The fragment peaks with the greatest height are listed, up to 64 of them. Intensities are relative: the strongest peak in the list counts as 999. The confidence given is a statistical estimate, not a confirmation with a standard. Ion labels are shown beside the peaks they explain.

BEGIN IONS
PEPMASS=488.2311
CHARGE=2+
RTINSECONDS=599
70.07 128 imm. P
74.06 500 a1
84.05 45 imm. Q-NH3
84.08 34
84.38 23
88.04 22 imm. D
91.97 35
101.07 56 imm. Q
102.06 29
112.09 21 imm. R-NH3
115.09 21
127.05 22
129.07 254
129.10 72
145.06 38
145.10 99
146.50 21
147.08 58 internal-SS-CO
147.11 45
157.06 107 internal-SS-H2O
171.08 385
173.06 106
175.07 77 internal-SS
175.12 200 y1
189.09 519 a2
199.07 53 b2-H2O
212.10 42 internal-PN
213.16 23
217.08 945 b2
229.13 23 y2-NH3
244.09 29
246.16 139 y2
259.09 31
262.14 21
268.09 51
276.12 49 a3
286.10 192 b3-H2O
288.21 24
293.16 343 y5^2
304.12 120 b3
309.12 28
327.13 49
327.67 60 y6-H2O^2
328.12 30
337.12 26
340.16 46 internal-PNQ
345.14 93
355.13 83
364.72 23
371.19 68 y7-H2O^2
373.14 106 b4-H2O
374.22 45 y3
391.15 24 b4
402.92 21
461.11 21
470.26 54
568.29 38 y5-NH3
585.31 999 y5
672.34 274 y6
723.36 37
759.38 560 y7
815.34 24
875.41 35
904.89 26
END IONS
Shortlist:
1. TDSSPNQAR	0.99
Modified residues: none
Mass error: +6.1 ppm
Intensity explained: 75%
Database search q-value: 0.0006
Protein match: Polypyrimidine tract-binding protein 1 (PTBP1, P26599)
Residues: 138-146
Species: Homo sapiens
Observed mass: 974.448 Da

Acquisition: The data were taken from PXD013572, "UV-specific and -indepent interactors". The sample was sourced from Homo sapiens. The sample: strain: U2OS Flp-In/T-REx; material: cells, chromatin-enriched fraction; treatment: UV-C irradiation; dose: 20 J/m2; time: 1 h after UV; medium: DMEM with 10% fetal bovine serum. Peptides were produced with trypsin as the protease. The fragmentation method was HCD, and the measurements were made on Q Exactive.